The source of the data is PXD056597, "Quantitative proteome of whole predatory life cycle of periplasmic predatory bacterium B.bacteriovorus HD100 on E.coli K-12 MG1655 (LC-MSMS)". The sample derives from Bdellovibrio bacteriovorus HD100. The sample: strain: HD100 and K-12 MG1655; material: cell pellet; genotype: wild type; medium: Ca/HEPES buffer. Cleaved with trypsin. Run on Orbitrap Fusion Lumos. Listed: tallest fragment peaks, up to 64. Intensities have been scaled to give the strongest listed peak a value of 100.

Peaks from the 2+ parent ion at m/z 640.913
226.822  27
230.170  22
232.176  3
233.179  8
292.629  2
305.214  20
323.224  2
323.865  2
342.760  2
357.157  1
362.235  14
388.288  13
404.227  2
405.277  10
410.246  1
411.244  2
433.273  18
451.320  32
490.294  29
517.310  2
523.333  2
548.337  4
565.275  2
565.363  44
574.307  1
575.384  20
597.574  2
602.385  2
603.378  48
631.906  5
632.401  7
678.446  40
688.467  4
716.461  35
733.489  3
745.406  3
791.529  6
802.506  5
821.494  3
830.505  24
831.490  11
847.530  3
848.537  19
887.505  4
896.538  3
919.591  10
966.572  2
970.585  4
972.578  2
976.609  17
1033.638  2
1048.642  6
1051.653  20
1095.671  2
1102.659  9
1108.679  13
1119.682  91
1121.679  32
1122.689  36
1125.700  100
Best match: (+304.21)-GAGILNK(+304.21) - very high
PTMs: a TMTpro tag on the N-terminus and a TMTpro tag on K7
Elemental formula: C45[13C]14H103N11[15N]4O15
Calculated mass: 1279.8109 Da
Explained intensity: 44%
Bonds covered: 6 of 6
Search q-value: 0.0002
Taxon: Bdellovibrio bacteriovorus
Precursor neutral mass: 1279.811 Da
Fragment matches: 603.378 (b4), 565.363 (y2), 678.446 (y3), 716.461 (b5), 451.320 (y1), 490.294 (b3), 830.505 (b6), 305.214 (intact tag), 575.384 (a4), 433.273 (b2), 362.235 (b1), 919.591 (y6), 405.277 (a2), 632.401 (precursor-NH3 2+), 791.529 (y4), 802.506 (a6), 631.906 (precursor-H2O 2+), 688.467 (a5), 548.337 (y2-NH3)